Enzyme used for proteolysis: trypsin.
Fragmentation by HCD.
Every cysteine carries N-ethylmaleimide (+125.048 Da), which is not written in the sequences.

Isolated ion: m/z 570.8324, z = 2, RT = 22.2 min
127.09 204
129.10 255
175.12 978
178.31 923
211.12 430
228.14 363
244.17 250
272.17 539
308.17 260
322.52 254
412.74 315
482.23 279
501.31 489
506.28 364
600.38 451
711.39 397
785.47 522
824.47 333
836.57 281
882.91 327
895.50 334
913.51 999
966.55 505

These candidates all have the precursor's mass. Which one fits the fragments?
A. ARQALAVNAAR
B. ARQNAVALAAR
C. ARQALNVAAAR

Selected: B, ARQNAVALAAR.

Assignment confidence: 99%
Identified fragments: 175.12 = y1; 501.31 = y5; 600.38 = y6; 785.47 = y8; 913.51 = y9; 228.14 = b2; 711.39 = b7; 824.47 = b8; 412.74 = b8(2+); 895.50 = b9; 966.55 = b10; 211.12 = b2-17